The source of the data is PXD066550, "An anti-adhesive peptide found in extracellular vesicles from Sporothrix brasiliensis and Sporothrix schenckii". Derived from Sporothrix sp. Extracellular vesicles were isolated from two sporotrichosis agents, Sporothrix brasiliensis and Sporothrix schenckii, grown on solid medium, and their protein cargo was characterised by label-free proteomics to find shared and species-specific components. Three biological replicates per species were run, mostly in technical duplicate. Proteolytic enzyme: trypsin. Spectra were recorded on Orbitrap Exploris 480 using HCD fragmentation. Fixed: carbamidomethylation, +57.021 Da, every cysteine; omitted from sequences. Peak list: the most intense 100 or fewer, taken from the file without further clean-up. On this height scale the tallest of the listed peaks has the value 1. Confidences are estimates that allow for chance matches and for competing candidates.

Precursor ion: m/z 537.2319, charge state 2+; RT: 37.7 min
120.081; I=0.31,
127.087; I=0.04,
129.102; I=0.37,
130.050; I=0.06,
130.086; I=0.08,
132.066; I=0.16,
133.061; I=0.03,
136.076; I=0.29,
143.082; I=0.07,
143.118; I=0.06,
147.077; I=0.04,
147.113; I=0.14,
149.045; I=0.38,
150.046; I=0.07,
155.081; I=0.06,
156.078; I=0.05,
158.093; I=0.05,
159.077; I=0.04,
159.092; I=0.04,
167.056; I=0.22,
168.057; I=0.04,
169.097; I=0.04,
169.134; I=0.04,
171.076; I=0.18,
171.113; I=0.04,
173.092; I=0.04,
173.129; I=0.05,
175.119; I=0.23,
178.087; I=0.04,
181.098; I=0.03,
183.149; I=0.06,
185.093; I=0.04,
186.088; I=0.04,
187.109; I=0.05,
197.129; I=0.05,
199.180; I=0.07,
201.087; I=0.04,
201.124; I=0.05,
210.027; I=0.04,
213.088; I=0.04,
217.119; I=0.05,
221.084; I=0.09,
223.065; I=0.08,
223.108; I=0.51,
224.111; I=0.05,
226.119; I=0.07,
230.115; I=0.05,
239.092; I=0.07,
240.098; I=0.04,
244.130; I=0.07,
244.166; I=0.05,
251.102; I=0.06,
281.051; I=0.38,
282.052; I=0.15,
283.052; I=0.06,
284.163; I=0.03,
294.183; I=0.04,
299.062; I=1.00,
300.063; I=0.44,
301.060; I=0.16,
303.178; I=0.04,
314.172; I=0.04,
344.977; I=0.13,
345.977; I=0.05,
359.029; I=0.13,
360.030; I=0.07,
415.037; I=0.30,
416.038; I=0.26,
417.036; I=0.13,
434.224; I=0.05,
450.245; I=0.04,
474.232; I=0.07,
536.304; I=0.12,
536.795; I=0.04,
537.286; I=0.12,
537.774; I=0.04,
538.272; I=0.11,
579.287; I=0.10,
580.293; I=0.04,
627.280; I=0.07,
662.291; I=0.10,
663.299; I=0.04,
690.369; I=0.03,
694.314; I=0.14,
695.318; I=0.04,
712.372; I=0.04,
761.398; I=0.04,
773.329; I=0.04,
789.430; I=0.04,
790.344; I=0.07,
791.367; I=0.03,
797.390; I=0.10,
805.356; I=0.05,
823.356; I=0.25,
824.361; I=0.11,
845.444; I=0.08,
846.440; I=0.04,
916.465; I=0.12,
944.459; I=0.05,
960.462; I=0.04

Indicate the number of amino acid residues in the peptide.
Length: 8 residues.

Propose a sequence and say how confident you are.
SYEDEFQR
How sure: confident
Next best: none

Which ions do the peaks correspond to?
175.119  y1
303.178  y2
450.245  y3
579.287  y4
694.314  y5
823.356  y6
251.102  b2
158.093  y1-NH3
223.108  a2
120.081  immonium F
136.076  immonium Y
224.111  a2 isotope
580.293  y4 isotope
695.318  y5 isotope
824.361  y6 isotope